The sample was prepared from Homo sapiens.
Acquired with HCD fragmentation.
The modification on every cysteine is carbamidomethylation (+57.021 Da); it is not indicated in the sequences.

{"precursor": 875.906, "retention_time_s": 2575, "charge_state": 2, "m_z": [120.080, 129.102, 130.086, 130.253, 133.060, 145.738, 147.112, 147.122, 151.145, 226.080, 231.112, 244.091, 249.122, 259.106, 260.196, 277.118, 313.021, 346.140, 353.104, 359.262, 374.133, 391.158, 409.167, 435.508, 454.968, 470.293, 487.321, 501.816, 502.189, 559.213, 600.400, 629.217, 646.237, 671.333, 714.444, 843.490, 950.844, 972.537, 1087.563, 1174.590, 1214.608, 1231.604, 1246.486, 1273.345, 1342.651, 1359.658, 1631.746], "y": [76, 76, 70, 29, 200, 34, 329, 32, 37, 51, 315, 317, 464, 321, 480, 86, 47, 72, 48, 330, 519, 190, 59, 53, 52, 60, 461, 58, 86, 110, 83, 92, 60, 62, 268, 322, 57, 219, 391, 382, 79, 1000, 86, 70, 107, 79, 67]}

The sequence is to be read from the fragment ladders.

The precursor ion at m/z 875.906 carries charge 2+, so its neutral mass is 1749.797 Da.

From the C-terminus, the y series, with water plus one proton (19.018) as its origin:
y1 147.112: +128.094 = K
y2 260.196: +113.084 = L/I
y3 359.262: +99.066 = V
y4 487.321: +128.059 = Q
y5 600.400: +113.079 = L/I
y6 714.444: +114.044 = N
y7 843.490: +129.046 = E
y8 972.537: +129.047 = E
y9 1087.563: +115.026 = D
y10 1174.590: +87.027 = S
y11 1231.604: +57.014 = G
y12 1359.658: +128.054 = Q
From the final y ion to the full peptide (MH+): 391.15 = a stretch of undetermined residues

Reading, N- to C-terminus: <391.15>QGSDEENLQVLK (unresolved stretches are given as masses). I and L are not distinguished.

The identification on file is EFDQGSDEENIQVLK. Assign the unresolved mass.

391.15 Da is EFD, whose residues add up to 391.138.
The whole peptide comes to 1749.806 Da, against 1749.797 measured.

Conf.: 99%
Annotation: 147.112: y1 +K, 260.196: y2 +L, 359.262: y3 +V, 487.321: y4 +Q, 600.400: y5 +I, 714.444: y6 +N, 843.490: y7 +E, 972.537: y8 +E, 1087.563: y9 +D, 1174.590: y10 +S, 1231.604: y11 +G, 1359.658: y12 +Q, 277.118: b2 +EF, 129.102: y1-H2O, 130.086: y1-NH3, 470.293: y4-NH3, 1214.608: y11-NH3, 1342.651: y12-NH3, 671.333: y12-H2O^2, 259.106: b2-H2O, 374.133: b3-H2O, 502.189: b4-H2O, 559.213: b5-H2O, 646.237: b6-H2O, 1246.486: b11-H2O, 249.122: a2, 244.091: int(DQ), 391.158: int(FDQ), 120.080: F immonium